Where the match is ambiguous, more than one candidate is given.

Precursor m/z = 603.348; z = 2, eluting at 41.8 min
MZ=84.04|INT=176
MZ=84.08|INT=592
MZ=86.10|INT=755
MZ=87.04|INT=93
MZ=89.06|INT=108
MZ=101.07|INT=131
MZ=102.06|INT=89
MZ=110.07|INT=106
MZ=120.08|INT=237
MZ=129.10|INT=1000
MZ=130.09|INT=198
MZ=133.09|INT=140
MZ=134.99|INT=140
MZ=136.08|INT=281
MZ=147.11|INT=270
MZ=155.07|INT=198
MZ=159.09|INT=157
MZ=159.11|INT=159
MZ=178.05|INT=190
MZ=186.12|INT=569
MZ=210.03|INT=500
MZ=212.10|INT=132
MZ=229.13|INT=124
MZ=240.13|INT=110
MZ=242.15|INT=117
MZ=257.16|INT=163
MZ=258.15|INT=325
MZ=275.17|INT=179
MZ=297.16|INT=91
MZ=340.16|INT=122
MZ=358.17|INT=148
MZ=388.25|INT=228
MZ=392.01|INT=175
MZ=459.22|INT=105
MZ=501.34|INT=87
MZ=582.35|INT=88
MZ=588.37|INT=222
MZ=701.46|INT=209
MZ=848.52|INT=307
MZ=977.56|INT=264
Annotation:
* 84.04 = Imm-E-H2O
* 84.08 = Imm-K-NH3
* 86.10 = Imm-L/I
* 101.07 = Imm-Q
* 102.06 = Imm-E
* 120.08 = Imm-F
* 129.10 = y1-H2O
* 130.09 = y1-NH3
* 147.11 = y1
* 212.10 = b2-NH3
* 229.13 = b2
* 242.15 = int(IQ)
* 257.16 = y2-H2O
* 258.15 = y2-NH3
* 275.17 = y2
* 340.16 = b3-H2O
* 358.17 = b3
* 388.25 = y3
* 501.34 = y4
* 588.37 = y5
* 701.46 = y6
* 848.52 = y7
* 977.56 = y8
Peptide candidates: {"[Carbamyl]-GKEFLSIIQK": "85%", "something else": "15%"}
Modified residues: carbamylation on the N-terminus
Chemical formula: C55H92N14O16
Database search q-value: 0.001
Neutral mass: 1204.681 Da
Residues the ladder does not order: G1-K2

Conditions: This one is from Arabidopsis thaliana. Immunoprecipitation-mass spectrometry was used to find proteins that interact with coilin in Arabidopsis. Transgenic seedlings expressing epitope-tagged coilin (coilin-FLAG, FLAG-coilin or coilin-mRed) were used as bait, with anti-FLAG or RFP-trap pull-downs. Sample details: strain: Col-0; material: seedlings; time: 2 weeks old. Digestion: trypsin. Mass spectrometer Q Exactive, fragmentation HCD.